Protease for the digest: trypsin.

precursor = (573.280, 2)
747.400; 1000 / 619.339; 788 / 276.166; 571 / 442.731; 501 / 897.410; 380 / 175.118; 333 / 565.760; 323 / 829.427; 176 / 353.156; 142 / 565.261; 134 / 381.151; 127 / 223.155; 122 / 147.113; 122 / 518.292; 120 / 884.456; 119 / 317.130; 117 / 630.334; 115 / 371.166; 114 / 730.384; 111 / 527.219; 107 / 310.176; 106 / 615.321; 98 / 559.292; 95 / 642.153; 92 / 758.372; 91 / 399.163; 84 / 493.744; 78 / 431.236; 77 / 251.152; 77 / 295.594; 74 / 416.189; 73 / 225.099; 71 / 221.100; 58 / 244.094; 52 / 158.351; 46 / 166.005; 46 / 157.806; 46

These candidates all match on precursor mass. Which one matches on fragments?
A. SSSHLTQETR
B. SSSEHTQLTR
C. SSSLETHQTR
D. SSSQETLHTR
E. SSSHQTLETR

E, i.e. SSSHQTLETR. The b and y ions that match come to 6 for A, 4 for B, 4 for C, 4 for D and 10 for E.

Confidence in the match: 99%
Marked peaks: 175.118 -> y1, 276.166 -> y2, 518.292 -> y4, 619.339 -> y5, 310.176 -> y5 2+, 747.400 -> y6, 884.456 -> y7, 442.731 -> y7 2+, 399.163 -> b4, 527.219 -> b5, 244.094 -> b3-H2O, 381.151 -> b4-H2O, 371.166 -> a4, 225.099 -> internal SH, 353.156 -> internal SHQ